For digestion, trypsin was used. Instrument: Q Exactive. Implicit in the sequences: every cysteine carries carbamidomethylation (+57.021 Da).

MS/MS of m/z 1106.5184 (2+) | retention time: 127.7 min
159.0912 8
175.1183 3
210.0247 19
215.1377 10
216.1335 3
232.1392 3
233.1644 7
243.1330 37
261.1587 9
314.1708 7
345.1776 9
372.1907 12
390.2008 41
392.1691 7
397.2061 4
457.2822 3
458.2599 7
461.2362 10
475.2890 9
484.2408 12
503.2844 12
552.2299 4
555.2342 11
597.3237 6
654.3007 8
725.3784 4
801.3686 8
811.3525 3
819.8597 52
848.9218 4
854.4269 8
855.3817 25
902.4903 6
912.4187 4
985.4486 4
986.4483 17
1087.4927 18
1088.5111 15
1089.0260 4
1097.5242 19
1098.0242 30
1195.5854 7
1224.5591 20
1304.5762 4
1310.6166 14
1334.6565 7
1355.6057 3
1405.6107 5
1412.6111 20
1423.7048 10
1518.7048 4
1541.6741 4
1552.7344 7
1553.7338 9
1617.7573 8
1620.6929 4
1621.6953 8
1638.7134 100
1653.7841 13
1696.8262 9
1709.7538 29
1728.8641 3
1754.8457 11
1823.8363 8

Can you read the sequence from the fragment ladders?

The precursor ion at m/z 1106.5184 carries charge 2+, so its neutral mass is 2211.022 Da.

The y ions, taken from the C-terminus, build up from water plus a proton (19.018):
y1 175.1183: +156.1005 = R
y2 232.1392: +57.0209 = G
y3 392.1691: +160.0299 = C(+57.02)
y4 555.2342: +163.0651 = Y
y5 654.3007: +99.0665 = V
y6 801.3686: +147.0679 = F
y8 986.4483: +185.0797 = a gap consistent with A + N, or G + Q
y9 1087.4927: +101.0444 = T
y10 1224.5591: +137.0664 = H
y11 1355.6057: +131.0466 = M
y12 1412.6111: +57.0054 = G
y14 1638.7134: +226.1023 = a gap consistent with E + P
y15 1709.7538: +71.0404 = A
MH+ exceeds the last y ion by 502.28, corresponding to a stretch of undetermined residues

b ions: N-terminus first, starting mass one proton (1.007):
b2 243.1330: +242.1257 = a gap consistent with E + L/I, or K + N
b3 390.2008: +147.0678 = F
b4 503.2844: +113.0836 = L/I

Reading, N- to C-terminus: <gap 242.1257>FLA<gap 226.1023>GMHT<gap 185.0797>FVYCGR (unresolved stretches are given as masses). Any L could be I.

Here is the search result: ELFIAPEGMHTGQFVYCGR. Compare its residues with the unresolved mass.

Gap 242.1257 -> EL (242.127)
Gap 226.1023 -> PE (226.095)
Gap 185.0797 -> GQ (185.080)
The peptide's calculated mass is 2211.024 Da.

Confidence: confident, 99%
Fragment matches: 1638.7134 = y_14, 819.8597 = y_14²⁺, 390.2008 = b_3, 243.1330 = b_2, 1098.0242 = precursor-H2O²⁺ isotope, 1709.7538 = y_15, 855.3817 = y_15²⁺, 1224.5591 = y_10, 1412.6111 = y_12, 1097.5242 = precursor-H2O²⁺, 1087.4927 = y_9, 986.4483 = y_8, 372.1907 = b_3-H2O, 503.2844 = b_4, 555.2342 = y_4, 215.1377 = a_2, 475.2890 = a_4, 261.1587 = internal LF, 801.3686 = y_6, 1621.6953 = y_14-NH3, 654.3007 = y_5, 233.1644 = internal LF-CO, 392.1691 = y_3, 1620.6929 = y_14-H2O, 985.4486 = y_17²⁺, 1541.6741 = y_13, 811.3525 = y_14-NH3²⁺, 175.1183 = y_1, 232.1392 = y_2, 1355.6057 = y_11
Looks chimeric with: SKELTTEIDNNIEQISSYK [z=2] - 216.1335 = b_2, 345.1776 = b_3, 397.2061 = y_3, 458.2599 = b_4, 484.2408 = y_4, 597.3237 = y_5, 725.3784 = y_6, 854.4269 = y_7, 1195.5854 = y_10, 1310.6166 = y_11, 1423.7048 = y_12, 1552.7344 = y_13, 1653.7841 = y_14, 1728.8641 = b_15, 1754.8457 = y_15